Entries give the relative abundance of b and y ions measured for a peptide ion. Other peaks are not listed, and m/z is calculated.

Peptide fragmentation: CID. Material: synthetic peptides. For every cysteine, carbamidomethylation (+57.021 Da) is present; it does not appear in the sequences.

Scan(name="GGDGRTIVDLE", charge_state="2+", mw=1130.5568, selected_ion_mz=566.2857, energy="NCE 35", mzs=[222.104, 230.077, 261.145, 329.169, 376.171, 378.704, 423.240, 436.217, 443.200, 451.751, 475.240, 492.759, 509.264, 537.775, 544.247, 588.324, 657.331, 689.372, 756.400, 871.427, 902.494, 984.511], intensities=[1, 2, 16, 10, 19, 2, 2, 14, 17, 4, 19, 100, 20, 10, 17, 4, 30, 6, 82, 36, 3, 34], assignment=["b_5 2+", "b_3", "y_2", "b_7 2+", "y_3", "b_8 2+", "y_7 2+", "b_9 2+", "b_5", "y_8 2+", "y_4", "b_10 2+", "y_9 2+", "y_10 2+", "b_6", "y_5", "b_7", "y_6", "b_8", "b_9", "y_8", "b_10"])

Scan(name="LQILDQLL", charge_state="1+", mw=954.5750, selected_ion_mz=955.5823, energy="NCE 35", mzs=[355.234, 468.318, 488.271, 583.345, 601.356, 711.404, 714.440, 824.488, 842.498], intensities=[5, 5, 1, 18, 4, 34, 9, 100, 2], assignment=["b_3", "b_4", "y_4", "b_5", "y_5", "b_6", "y_6", "b_7", "y_7"])

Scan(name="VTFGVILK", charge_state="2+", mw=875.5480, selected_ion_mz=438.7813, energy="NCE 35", mzs=[147.113, 201.123, 260.197, 338.723, 373.281, 389.247, 472.349, 504.282, 529.371, 617.366, 676.439, 730.450, 777.487], intensities=[2, 35, 2, 6, 5, 4, 1, 3, 14, 1, 100, 3, 11], assignment=["y_1", "b_2", "y_2", "y_6 2+", "y_3", "y_7 2+", "y_4", "b_5", "y_5", "b_6", "y_6", "b_7", "y_7"])

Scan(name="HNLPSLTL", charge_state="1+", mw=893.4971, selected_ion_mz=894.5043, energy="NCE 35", mzs=[252.109, 346.234, 365.193, 433.266, 462.246, 530.318, 549.278, 643.403, 662.362, 757.445, 763.410], intensities=[6, 3, 63, 2, 3, 93, 9, 75, 70, 10, 100], assignment=["b_2", "y_3", "b_3", "y_4", "b_4", "y_5", "b_5", "y_6", "b_6", "y_7", "b_7"])